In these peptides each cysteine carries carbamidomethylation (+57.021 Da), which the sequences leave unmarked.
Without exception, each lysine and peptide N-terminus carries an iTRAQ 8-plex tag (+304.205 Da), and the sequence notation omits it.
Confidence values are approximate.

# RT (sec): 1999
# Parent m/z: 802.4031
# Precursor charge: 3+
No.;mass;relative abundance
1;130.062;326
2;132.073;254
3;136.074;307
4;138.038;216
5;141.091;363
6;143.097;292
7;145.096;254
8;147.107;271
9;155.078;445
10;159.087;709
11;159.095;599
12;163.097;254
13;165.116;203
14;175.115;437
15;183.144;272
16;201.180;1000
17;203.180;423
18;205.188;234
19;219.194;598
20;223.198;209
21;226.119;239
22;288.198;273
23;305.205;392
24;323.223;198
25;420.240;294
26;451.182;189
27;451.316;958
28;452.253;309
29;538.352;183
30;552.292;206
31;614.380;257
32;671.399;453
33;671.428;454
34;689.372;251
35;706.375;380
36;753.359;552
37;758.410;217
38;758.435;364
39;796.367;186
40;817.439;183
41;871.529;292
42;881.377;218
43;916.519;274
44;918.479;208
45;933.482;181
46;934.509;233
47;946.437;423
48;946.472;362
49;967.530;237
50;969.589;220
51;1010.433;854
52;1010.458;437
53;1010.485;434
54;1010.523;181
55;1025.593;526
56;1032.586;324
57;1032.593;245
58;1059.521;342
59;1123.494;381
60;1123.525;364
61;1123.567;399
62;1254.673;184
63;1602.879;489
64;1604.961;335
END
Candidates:
- M[Oxidation]EGDQEIWAGPLSGYK - 99%
Chemical formula: C93[13C]14H165N25[15N]2O33S
Theoretical neutral mass: 2404.2194 Da
Precursor mass error: -13.3 ppm
Explained intensity: 25%
What each peak is: 451.316 (y1) | 1010.433 (b6) | 1025.593 (y7) | 671.399 (y3) | 946.437 (b6-CH4SO) | 758.435 (y4) | 1123.525 (b7) | 1059.521 (b7-CH4SO) | 452.253 (b1) | 136.074 (imm Y) | 871.529 (y5) | 614.380 (y2) | 226.119 (int. AGP)

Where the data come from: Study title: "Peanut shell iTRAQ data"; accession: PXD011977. Source organism: Arachis hypogaea. Experimental condition: run type: fraction series; material: shell; extract: high-pH reversed-phase peptide fraction; itraq channels: mixed treatment conditions. Enzyme used for proteolysis: trypsin. Source instrument: TripleTOF 5600.